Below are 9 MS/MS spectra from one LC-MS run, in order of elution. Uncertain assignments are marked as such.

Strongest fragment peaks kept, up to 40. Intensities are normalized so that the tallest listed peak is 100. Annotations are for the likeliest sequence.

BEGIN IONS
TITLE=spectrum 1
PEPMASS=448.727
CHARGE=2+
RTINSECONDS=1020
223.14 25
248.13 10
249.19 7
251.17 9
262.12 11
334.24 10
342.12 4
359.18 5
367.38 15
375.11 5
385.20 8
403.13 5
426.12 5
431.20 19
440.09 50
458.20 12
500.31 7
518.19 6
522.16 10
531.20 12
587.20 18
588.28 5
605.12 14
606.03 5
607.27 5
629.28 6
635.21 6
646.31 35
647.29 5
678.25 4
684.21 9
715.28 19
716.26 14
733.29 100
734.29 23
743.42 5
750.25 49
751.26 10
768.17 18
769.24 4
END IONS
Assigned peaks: 262.12: y2+ +DK | 375.11: y3+ +L | 531.20: y4+ +R | 646.31: y5+ +D | 733.29: y6+ +S | 367.38: y6++ | 251.17: b2+ +YS | 522.16: b4+ +DR | 635.21: b5+ +L | 750.25: b6+ +D | 629.28: y5-NH3+ | 715.28: y6-H2O+ | 223.14: a2+ | 607.27: a5+ | 440.09: parent-H2O++ | 647.29: y5+ isotope | 734.29: y6+ isotope | 751.26: b6+ isotope
Possible sequences:
- YSDRLDK	99%
Elemental formula: C38H61N11O14
Protein's organism: Bacillus subtilis

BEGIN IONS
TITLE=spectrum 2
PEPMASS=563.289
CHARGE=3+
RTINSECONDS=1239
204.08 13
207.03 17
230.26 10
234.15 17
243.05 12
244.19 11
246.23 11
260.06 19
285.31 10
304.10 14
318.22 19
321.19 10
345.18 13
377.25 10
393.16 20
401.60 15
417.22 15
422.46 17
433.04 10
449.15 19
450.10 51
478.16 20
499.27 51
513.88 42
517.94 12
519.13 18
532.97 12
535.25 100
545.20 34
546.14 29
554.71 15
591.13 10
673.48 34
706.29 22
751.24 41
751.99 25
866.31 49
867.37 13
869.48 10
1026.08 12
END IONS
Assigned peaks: 869.48: y7+ | 499.27: y8++ +Q | 673.48: y11++ +GQY | 751.24: y13++ +GV
Possible sequences:
- SVGVGQYQHDVSQKR	90%
Elemental formula: C71H114N24O24
Protein's organism: Bacillus subtilis

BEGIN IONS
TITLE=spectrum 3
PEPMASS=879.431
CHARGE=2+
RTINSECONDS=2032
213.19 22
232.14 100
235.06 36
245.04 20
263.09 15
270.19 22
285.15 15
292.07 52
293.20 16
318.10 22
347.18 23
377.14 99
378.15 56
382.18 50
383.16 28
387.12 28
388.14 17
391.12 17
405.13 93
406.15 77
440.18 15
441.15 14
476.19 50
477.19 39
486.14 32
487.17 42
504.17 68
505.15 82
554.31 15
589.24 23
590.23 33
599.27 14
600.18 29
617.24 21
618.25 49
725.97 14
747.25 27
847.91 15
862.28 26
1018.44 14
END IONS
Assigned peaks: 245.04: b2+ +IM | 382.18: b3+ +H | 589.24: y5-NH3+
Possible sequences:
- IMHM[+15.9949]PDLQVAATC[+57.0215]VR	60%

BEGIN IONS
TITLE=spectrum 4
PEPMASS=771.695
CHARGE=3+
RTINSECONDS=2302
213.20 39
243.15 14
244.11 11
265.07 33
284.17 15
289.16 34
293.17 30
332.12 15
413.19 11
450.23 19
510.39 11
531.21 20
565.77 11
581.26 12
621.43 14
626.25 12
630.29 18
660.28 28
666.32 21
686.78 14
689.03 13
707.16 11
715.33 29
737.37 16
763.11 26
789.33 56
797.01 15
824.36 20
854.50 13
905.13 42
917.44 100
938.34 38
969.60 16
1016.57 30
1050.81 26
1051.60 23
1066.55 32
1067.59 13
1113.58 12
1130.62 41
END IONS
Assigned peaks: 450.23: y3+ +FRK | 666.32: y5+ +SE | 737.37: y6+ +A | 824.36: y7+ +S | 938.34: y8+ +N | 1066.55: y9+ +Q | 689.03: y11++ +YF | 797.01: y13++ +DT | 854.50: y14++ +D | 905.13: y15++ +T | 969.60: y16++ +E | 1050.81: y17++ +Y | 213.20: b2+ +LV | 789.33: b13++ | 1067.59: y9+ isotope
Possible sequences:
- LVYETDDTYFQNSASEFRK	99%
Elemental formula: C103H149N25O36
Protein's organism: Bacillus subtilis

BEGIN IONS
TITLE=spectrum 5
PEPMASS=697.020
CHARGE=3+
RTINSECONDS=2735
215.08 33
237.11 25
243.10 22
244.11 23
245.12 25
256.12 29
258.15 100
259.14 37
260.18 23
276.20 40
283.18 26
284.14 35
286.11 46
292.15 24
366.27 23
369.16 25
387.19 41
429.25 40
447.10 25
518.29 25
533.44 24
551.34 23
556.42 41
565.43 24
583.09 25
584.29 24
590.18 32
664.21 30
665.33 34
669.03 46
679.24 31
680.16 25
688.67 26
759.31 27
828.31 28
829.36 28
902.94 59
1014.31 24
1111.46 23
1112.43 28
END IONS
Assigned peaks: 276.20: y2+ +EK | 518.29: y4+ +LE | 665.33: y5+ +F | 828.31: y6+ +Y | 1111.46: y8+ +PW | 556.42: y8++ | 902.94: y14++ | 664.21: y15+++ +W | 286.11: b2+ +VW | 387.19: b3+ +T | 369.16: b3-H2O+ | 258.15: a2+
Possible sequences:
- VWTYKDGKPWYFLEEK	99%
Elemental formula: C103H141N21O26
Protein's organism: Bacillus subtilis

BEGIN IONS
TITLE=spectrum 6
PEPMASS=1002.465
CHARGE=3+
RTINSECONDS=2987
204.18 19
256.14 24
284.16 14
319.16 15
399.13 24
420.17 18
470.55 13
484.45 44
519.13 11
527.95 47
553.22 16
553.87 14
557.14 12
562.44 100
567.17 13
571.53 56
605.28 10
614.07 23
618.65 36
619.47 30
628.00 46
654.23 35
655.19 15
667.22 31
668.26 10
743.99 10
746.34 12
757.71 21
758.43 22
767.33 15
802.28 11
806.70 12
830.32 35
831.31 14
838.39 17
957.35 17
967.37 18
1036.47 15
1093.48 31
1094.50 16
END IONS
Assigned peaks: 204.18: y2+ +GK | 319.16: y3+ +D | 420.17: y4+ +T | 567.17: y5+ +F | 284.16: y5++ | 654.23: y6+ +S | 767.33: y7+ +I | 838.39: y8+ +A | 1036.47: y10+ +PT | 1093.48: y11+ +G | 746.34: y14++ +PWD | 667.22: b5+ | 830.32: b6+ +Y | 967.37: b7+ +H | 484.45: b7++ | 527.95: b8++ +S | 571.53: b9++ +S | 628.00: b10++ +L | 757.71: b12++ +ME | 806.70: b13++ +P | 957.35: b15++ +WD | 655.19: y6+ isotope | 668.26: b5+ isotope | 831.31: b6+ isotope | 1094.50: y11+ isotope
Possible sequences:
- RAFYEYHSSLMEPWDGPTAISFTDGK	99%
Elemental formula: C137H193N33O42S
Protein's organism: Bacillus subtilis

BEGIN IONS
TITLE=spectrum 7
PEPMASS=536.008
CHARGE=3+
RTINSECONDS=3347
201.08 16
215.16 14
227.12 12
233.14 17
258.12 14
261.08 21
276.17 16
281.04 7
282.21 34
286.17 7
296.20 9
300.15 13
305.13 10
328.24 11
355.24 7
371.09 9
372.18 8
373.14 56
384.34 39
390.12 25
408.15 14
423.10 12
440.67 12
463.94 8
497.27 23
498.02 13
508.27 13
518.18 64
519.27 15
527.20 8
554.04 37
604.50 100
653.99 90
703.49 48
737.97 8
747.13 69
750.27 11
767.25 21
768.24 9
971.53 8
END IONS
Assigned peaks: 767.25: y6+ | 384.34: y6++ | 440.67: y7++ +I | 497.27: y8++ +I | 554.04: y9++ +L | 604.50: y10++ +T | 653.99: y11++ +V | 703.49: y12++ +V | 747.13: y13++ +S | 201.08: b2+ +LS | 300.15: b3+ +V | 286.17: y2-H2O+ | 737.97: y13-H2O++ | 282.21: b3-H2O+ | 508.27: b10-H2O++ | 768.24: y6+ isotope
Possible sequences:
- LSVVTLIIPPLRER	99%
Elemental formula: C74H132N20O19
Protein's organism: Bacillus subtilis

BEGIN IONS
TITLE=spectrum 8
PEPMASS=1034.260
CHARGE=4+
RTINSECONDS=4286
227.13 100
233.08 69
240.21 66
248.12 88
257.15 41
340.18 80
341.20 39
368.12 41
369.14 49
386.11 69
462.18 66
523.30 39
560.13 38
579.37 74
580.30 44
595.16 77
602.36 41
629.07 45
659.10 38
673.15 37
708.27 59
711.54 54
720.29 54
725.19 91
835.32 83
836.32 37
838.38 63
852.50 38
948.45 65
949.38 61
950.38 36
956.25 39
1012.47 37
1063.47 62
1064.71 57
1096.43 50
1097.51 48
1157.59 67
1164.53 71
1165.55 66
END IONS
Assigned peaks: 248.12: y2+ +TK | 462.18: y4+ +TI | 720.29: y6+ +EE | 835.32: y7+ +D | 948.45: y8+ +L | 1063.47: y9+ +D | 1164.53: y10+ +T | 257.15: b2+ +QQ | 386.11: b3+ +E | 838.38: b7+ | 1096.43: b9+ +EE | 368.12: b3-H2O+ | 836.32: y7+ isotope | 1165.55: y10+ isotope
Possible sequences:
- QQEPEILEEWDPEFGDRLTQLVFIGTDLDEETITK	90%
Elemental formula: C184H281N43O65
Protein's organism: Bacillus subtilis

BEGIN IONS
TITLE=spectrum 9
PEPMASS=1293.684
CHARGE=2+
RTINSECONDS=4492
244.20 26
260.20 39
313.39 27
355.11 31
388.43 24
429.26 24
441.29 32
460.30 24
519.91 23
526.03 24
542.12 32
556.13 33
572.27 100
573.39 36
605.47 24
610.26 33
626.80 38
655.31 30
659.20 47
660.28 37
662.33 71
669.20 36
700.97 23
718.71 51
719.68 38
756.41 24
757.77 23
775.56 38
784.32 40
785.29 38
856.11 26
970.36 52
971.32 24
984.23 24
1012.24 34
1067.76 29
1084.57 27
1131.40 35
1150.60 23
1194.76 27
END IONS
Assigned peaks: 260.20: y2+ +LK | 572.27: y5+ +PSQ | 659.20: y6+ +S | 542.12: b5+ | 655.31: b6+ +L | 784.32: b7+ +E | 970.36: b9+ +AD | 756.41: a7+ | 573.39: y5+ isotope | 971.32: b9+ isotope
Possible sequences:
- ALVEELEADLLIFNDELSPSQLK	90%
Elemental formula: C116H188N26O40
Protein's organism: Bacillus subtilis

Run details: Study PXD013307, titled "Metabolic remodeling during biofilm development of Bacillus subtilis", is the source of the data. Organism of origin: Bacillus subtilis subsp. subtilis NCIB 3610 = ATCC 6051 = DSM 10. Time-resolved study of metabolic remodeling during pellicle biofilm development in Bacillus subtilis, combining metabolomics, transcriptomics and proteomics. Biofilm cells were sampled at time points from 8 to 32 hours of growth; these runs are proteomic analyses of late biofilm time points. Sample details: strain: NCIB 3610; material: pellicle biofilm cells; time: 28 h. Protein digestion was performed with trypsin. Ion dissociation was performed by HCD. Fragment masses are of low resolution, good to about 0.5 m/z.